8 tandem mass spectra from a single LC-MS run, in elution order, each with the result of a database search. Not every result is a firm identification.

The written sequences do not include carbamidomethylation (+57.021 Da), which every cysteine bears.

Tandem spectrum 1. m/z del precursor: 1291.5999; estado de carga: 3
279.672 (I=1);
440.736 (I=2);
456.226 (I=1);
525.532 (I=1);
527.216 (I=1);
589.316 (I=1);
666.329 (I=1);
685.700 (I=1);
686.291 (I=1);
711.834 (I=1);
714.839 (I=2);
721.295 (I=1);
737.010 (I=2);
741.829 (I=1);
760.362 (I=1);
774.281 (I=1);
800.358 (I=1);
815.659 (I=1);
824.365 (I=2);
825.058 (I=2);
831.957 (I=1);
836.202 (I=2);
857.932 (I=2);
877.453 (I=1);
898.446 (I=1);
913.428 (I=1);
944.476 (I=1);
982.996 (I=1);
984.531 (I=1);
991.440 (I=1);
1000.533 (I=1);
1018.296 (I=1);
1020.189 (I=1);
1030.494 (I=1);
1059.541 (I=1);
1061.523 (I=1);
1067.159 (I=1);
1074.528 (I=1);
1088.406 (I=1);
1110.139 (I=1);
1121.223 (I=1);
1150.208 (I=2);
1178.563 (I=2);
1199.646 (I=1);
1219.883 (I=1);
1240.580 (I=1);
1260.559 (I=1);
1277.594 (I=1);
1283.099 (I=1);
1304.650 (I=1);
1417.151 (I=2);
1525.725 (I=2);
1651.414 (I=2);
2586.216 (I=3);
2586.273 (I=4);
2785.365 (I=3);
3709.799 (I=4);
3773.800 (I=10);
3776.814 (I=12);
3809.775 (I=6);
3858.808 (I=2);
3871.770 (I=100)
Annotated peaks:
m/z 440.736: y7++
m/z 741.829: y12++
m/z 2586.273: y23+
m/z 824.365: b7+
m/z 1088.406: b9+
m/z 760.362: b7-CH4SO+
m/z 3871.770: precursor+
Best candidate: SKNAEM(+15.99)FPS(+79.97)PTPPLVSPTAVIEEENDDSVREFSR as its M+1 isotope
Estimated probability: 40%
Runners-up: SKNAEM(+15.99)FPSPT(+79.97)PPLVSPTAVIEEENDDSVREFSR as its M+1 isotope (prob. 15%)
The doubt is over which residue is modified.

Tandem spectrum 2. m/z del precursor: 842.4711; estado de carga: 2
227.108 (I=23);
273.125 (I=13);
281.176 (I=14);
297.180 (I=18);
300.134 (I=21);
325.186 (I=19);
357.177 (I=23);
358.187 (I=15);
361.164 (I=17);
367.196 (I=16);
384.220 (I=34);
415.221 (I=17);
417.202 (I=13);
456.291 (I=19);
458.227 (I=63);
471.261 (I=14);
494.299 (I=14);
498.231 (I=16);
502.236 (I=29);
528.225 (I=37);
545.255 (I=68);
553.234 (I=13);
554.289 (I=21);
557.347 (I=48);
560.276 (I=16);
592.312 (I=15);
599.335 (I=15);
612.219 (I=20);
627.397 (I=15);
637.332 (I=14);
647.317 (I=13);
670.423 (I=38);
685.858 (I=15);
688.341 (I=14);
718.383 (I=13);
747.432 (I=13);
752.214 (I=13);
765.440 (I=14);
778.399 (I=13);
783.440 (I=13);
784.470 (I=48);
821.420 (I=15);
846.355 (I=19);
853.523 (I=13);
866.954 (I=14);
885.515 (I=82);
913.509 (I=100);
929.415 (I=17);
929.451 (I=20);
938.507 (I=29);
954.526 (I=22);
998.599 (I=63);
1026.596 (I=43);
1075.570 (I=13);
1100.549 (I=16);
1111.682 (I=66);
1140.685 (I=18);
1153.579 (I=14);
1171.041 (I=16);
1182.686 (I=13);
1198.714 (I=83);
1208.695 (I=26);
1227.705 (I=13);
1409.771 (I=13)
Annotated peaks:
m/z 458.227: y4+
m/z 545.255: y5+
m/z 456.291: b4+
m/z 557.347: b5+
m/z 670.423: b6+
m/z 784.470: b7+
m/z 913.509: b8+
m/z 1026.596: b9+
m/z 528.225: y5-NH3+
m/z 384.220: b7-NH3++
m/z 1208.695: b11-H2O+
m/z 885.515: a8+
m/z 998.599: a9+
m/z 325.186: internal PNL
m/z 357.177: internal INE
Best candidate: SRVLTINELISPNLD
Estimated probability: 99%
Runners-up: none found

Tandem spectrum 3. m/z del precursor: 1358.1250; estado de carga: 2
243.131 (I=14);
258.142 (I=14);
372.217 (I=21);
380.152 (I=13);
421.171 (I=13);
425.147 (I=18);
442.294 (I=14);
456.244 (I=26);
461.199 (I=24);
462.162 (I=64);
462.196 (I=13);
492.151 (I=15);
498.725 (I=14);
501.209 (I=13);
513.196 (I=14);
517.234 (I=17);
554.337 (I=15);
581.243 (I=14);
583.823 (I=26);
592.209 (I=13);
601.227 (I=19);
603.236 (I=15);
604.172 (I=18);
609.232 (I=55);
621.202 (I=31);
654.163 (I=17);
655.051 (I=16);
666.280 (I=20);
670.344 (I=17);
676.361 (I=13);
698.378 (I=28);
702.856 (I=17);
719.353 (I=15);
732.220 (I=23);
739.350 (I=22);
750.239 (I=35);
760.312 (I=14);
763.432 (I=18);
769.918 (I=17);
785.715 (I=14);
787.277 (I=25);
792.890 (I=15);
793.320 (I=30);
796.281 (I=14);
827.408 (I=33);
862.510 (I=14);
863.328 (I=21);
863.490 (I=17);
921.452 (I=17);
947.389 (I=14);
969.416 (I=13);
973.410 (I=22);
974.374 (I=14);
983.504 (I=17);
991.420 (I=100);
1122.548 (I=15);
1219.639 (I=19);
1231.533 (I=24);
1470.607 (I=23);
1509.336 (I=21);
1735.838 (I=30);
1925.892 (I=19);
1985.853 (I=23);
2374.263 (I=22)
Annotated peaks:
m/z 492.151: y4+
m/z 621.202: y5+
m/z 750.239: y6+
m/z 863.328: y7+
m/z 1231.533: y11+
m/z 462.162: b4+
m/z 609.232: b5+
m/z 793.320: b7+
m/z 991.420: b9+
m/z 604.172: y5-NH3+
m/z 732.220: y6-H2O+
m/z 592.209: b5-NH3+
m/z 973.410: b9-H2O+
m/z 1735.838: b17-H2O+
m/z 581.243: a5+
Best candidate: NAEM(+15.99)FPSPTPPLVSPTAVIEEENDD
Estimated probability: 90%
Runners-up: none found

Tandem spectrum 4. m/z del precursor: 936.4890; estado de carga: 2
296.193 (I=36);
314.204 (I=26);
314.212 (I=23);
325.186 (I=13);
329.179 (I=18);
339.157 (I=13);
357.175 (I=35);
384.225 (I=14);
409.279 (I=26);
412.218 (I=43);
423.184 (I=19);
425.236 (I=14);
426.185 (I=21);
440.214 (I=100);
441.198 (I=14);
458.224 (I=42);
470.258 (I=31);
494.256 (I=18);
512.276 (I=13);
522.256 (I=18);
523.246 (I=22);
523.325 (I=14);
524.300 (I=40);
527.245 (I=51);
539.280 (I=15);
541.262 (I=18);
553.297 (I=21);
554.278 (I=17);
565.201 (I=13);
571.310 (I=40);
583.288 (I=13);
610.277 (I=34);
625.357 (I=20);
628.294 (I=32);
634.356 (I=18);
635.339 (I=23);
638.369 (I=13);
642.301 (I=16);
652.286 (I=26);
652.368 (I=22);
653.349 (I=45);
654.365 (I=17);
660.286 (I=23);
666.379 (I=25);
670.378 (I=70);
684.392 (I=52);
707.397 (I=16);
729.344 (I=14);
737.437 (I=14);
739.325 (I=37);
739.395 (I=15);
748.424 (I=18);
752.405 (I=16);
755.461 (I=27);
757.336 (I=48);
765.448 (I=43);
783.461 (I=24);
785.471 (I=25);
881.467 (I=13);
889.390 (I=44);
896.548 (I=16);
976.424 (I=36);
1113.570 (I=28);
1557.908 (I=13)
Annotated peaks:
m/z 565.201: y5+
m/z 889.390: y8+
m/z 976.424: y9+
m/z 314.204: b3+
m/z 670.378: b6+
m/z 783.461: b7+
m/z 896.548: b8+
m/z 660.286: y6-H2O+
m/z 296.193: b3-H2O+
m/z 409.279: b4-H2O+
m/z 523.325: b5-H2O+
m/z 524.300: b5-NH3+
m/z 652.368: b6-H2O+
m/z 653.349: b6-NH3+
m/z 765.448: b7-H2O+
m/z 755.461: a7+
m/z 325.186: internal PNL
m/z 357.175: internal INE
m/z 412.218: internal ISPN
m/z 440.214: internal PNLD
m/z 458.224: internal TINE
m/z 470.258: internal INEL
m/z 541.262: internal PNLDT
Best candidate: VLTINELISPNLDTESN
Estimated probability: 90%
Runners-up: none found

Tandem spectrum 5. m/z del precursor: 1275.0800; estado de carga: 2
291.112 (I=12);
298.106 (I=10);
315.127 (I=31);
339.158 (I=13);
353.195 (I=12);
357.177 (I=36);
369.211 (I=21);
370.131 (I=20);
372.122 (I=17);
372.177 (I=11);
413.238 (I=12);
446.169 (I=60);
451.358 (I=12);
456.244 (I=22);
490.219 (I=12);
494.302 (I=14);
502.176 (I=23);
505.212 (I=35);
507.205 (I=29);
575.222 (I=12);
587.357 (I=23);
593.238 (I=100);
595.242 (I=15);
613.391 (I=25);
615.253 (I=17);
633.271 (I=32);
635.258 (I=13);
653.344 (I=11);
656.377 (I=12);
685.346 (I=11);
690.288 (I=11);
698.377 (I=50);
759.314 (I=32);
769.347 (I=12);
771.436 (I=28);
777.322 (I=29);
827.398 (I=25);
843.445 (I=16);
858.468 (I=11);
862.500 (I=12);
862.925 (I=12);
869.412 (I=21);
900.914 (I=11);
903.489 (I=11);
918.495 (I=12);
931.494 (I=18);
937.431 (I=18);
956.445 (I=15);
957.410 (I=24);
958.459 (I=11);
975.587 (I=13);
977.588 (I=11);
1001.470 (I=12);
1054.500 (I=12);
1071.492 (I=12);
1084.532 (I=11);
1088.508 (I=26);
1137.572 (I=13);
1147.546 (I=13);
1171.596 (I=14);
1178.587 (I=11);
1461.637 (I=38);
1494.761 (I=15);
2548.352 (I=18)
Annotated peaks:
m/z 633.271: y5+
m/z 1001.470: y9+
m/z 1088.508: y10+
m/z 1494.761: y14+
m/z 315.127: b3+
m/z 446.169: b4+
m/z 593.238: b5+
m/z 690.288: b6+
m/z 777.322: b7+
m/z 1461.637: b13+
m/z 502.176: y4-H2O+
m/z 615.253: y5-H2O+
m/z 298.106: b3-NH3+
m/z 575.222: b5-H2O+
m/z 759.314: b7-H2O+
m/z 957.410: b9-H3PO4+
m/z 357.177: internal SPTA
m/z 369.211: internal PTAV
m/z 372.177: internal IEE
m/z 413.238: internal AVIE
m/z 505.212: internal EMFP
Best candidate: NAEMFPSPT(+79.97)PPLVSPTAVIEEEN
Estimated probability: 85%
Runners-up: none found

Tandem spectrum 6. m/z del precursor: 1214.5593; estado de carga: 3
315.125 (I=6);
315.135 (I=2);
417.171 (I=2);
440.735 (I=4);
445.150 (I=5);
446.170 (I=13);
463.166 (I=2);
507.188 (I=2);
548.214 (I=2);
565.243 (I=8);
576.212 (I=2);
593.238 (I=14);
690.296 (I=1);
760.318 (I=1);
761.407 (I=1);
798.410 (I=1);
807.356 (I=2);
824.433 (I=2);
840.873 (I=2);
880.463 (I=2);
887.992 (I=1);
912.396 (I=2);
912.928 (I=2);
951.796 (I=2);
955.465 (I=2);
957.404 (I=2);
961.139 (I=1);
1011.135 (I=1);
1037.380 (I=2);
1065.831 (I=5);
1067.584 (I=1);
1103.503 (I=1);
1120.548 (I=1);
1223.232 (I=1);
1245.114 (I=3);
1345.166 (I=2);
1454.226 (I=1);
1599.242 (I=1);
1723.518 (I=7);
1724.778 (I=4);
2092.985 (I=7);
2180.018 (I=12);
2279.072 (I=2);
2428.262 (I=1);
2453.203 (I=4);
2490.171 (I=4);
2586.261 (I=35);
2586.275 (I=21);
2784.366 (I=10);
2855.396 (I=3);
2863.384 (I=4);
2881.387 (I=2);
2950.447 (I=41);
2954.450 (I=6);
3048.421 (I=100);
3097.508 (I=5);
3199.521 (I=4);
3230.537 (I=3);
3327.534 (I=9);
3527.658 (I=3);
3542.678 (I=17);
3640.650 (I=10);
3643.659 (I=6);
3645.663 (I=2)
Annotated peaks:
m/z 880.463: y7+
m/z 440.735: y7++
m/z 1724.778: y14+
m/z 2092.985: y18+
m/z 2180.018: y19+
m/z 2279.072: y20+
m/z 1245.114: y22++
m/z 2586.275: y23+
m/z 2784.366: y25+
m/z 3048.421: y27+
m/z 315.135: b3+
m/z 446.170: b4+
m/z 593.238: b5+
m/z 690.296: b6+
m/z 2950.447: y27-H3PO4+
m/z 3097.508: y28-H3PO4+
m/z 576.212: b5-NH3+
m/z 957.404: b9-H3PO4+
m/z 1037.380: b9-H2O+
m/z 565.243: a5+
m/z 3640.650: precursor+
Best candidate: NAEMFPS(+79.97)PTPPLVSPTAVIEEENDDSVREFSR as its M+1 isotope
Estimated probability: 75%
Runners-up: NAEMFPSPT(+79.97)PPLVSPTAVIEEENDDSVREFSR as its M+1 isotope (prob. 15%)
The doubt is over which residue is modified.

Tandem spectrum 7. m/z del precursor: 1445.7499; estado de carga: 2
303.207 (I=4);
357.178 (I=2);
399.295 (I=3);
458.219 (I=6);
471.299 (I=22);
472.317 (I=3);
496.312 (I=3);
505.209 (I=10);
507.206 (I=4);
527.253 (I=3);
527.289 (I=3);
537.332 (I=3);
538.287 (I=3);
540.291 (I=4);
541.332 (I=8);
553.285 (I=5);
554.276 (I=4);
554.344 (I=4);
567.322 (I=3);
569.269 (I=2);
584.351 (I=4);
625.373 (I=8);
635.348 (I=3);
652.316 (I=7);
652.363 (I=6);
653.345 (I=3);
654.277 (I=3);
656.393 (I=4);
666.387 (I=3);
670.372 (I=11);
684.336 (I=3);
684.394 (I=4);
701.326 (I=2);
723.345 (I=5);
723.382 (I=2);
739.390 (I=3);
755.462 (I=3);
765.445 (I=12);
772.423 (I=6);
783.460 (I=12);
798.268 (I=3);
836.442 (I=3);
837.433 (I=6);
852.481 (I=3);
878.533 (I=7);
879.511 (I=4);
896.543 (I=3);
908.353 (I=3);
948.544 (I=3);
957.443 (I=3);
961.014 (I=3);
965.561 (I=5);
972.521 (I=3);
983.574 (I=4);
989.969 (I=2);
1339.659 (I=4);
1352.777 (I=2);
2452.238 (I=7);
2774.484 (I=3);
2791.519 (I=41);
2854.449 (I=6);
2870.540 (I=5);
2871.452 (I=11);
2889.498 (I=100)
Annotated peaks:
m/z 471.299: y4+
m/z 652.316: y5+
m/z 723.345: y6+
m/z 836.442: y7+
m/z 1339.659: y24++
m/z 541.332: b5+
m/z 670.372: b6+
m/z 783.460: b7+
m/z 896.543: b8+
m/z 983.574: b9+
m/z 554.344: y5-H3PO4+
m/z 625.373: y6-H3PO4+
m/z 652.363: b6-H2O+
m/z 653.345: b6-NH3+
m/z 765.445: b7-H2O+
m/z 878.533: b8-H2O+
m/z 879.511: b8-NH3+
m/z 965.561: b9-H2O+
m/z 755.462: a7+
m/z 357.178: internal INE
Best candidate: VLTINELISPN(+0.98)LDTESNSLLAT(+79.97)PARK
Estimated probability: 35%
Runners-up: VLTINELISPNLDTESN(+0.98)SLLAT(+79.97)PARK (prob. 30%); VLTINELISPNLDTESNSLLAT(+79.97)PARK as its M+1 isotope (prob. 20%)
Deamidation and a 13C precursor both add about 1 Da.

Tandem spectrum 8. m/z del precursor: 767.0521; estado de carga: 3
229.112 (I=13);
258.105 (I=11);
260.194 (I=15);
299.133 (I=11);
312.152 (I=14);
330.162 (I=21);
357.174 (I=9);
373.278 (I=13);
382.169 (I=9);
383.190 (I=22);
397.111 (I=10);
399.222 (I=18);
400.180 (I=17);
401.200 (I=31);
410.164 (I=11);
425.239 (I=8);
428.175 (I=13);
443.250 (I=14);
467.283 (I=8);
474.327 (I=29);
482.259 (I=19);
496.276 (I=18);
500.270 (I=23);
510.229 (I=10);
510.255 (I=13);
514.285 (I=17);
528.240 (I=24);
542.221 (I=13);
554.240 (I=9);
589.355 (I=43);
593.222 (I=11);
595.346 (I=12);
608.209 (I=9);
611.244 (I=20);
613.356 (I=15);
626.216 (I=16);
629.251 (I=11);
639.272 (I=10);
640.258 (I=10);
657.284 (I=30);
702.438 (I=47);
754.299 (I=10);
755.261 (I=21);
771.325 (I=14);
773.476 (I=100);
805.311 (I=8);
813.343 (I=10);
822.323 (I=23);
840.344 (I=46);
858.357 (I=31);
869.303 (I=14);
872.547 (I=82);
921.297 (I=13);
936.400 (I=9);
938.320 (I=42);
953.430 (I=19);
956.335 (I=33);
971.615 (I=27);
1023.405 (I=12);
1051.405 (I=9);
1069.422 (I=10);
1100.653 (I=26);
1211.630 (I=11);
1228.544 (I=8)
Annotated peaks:
m/z 260.194: y2+
m/z 373.278: y3+
m/z 474.327: y4+
m/z 589.355: y5+
m/z 702.438: y6+
m/z 773.476: y7+
m/z 872.547: y8+
m/z 971.615: y9+
m/z 1100.653: y10+
m/z 397.111: b3+
m/z 626.216: b5+
m/z 755.261: b6+
m/z 869.303: b7+
m/z 956.335: b8+
m/z 1069.422: b9+
m/z 299.133: b3-H3PO4+
m/z 400.180: b4-H3PO4+
m/z 528.240: b5-H3PO4+
m/z 608.209: b5-H2O+
m/z 657.284: b6-H3PO4+
m/z 771.325: b7-H3PO4+
m/z 858.357: b8-H3PO4+
m/z 938.320: b8-H2O+
m/z 1051.405: b9-H2O+
m/z 1228.544: b11-H3PO4+
m/z 357.174: internal QEV
m/z 399.222: internal EVVA
m/z 401.200: internal AIDT
m/z 443.250: internal IDTL
Best candidate: T(+79.97)QSTQENSLQEVVAIDTLLK as its M+2 isotope
Estimated probability: 75%
Runners-up: TQS(+79.97)TQENSLQEVVAIDTLLK as its M+2 isotope (prob. 20%)
The doubt is over which residue is modified.

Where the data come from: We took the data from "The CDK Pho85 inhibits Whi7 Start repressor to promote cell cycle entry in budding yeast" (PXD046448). Sample from Saccharomyces cerevisiae. The enzyme used for digestion was trypsin.